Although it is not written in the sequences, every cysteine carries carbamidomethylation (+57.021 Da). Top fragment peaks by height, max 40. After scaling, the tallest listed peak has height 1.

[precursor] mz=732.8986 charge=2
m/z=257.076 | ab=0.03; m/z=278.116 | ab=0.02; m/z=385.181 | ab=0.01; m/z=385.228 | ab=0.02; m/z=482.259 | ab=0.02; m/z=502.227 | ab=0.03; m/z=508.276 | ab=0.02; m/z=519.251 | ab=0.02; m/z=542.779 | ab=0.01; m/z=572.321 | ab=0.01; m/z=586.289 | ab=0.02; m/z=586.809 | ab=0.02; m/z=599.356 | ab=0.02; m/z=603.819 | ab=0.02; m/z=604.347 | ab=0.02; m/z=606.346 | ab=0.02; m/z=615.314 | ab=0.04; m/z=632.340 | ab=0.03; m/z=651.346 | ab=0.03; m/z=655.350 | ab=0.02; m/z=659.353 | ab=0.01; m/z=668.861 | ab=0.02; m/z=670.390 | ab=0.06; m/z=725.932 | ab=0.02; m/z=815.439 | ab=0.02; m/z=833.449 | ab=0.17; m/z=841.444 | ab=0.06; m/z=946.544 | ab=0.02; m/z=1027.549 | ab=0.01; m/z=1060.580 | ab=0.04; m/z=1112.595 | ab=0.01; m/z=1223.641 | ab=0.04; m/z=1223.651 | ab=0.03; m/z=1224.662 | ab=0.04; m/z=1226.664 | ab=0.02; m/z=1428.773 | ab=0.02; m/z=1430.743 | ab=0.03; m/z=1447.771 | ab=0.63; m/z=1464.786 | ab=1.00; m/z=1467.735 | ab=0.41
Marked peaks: {"599.356": "y4", "670.390": "y5", "833.449": "y6", "946.544": "y7", "1060.580": "y8", "1223.641": "y9", "668.861": "y10^2+", "519.251": "b4", "632.340": "b5", "815.439": "y6-H2O", "603.819": "y9-NH3^2+", "502.227": "b4-NH3", "615.314": "b5-NH3", "604.347": "a5", "1464.786": "precursor"}
Rank 1: QLYNIYAK(hib)HTK
Match confidence: fairly confident
Next best: QLYNIYAKHTK(hib) (doubtful)
The site of the modification is ambiguous.
Formula: C68H105N17O19
Monoisotopic mass: 1463.7773 Da
Error: +3.7 ppm
Matched intensity: 50%
Backbone bonds with an ion: 7 of 10
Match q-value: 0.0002
Protein: ATP-dependent Clp protease proteolytic subunit, mitochondrial (Clpp, O88696)
Position in protein: 200-210
Taxon: Mus musculus
Order not fixed by the main ion series: K8-K11

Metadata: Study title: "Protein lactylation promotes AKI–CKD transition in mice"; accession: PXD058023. This sample is of Mus musculus origin. Sample details: material: kidney. Digestion protease: trypsin. Acquisition was done on timsTOF Pro. Fragment peaks have been charge-reduced to 1+ wherever their charge could be determined.